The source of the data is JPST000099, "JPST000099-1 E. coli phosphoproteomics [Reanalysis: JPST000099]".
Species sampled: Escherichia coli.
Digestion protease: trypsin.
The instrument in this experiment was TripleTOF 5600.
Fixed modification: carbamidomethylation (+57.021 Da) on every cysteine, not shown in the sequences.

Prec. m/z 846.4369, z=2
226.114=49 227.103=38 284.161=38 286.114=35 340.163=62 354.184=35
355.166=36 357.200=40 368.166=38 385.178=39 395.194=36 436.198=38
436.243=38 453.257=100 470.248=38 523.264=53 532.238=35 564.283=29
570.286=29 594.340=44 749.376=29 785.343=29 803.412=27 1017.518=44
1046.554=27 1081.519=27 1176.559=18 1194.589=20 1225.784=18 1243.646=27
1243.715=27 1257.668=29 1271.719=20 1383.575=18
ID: NGGGVILTITSM[Oxidation]AAENK, 90%
PTMs: oxidation on M12
Molecular formula: C70H122N20O26S
Monoisotopic mass: 1690.8560 Da
Explained intensity: 14%
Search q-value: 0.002
Source protein: 7alpha-hydroxysteroid dehydrogenase (hdhA, P0AET9)
Position in protein: 136-152
Order not fixed by the main ion series: N1-G4, T8-K17
Fragment matches: 286.114 b4; 385.178 b5; 1017.518 y10-CH4SO; 1081.519 y10; 1194.589 y11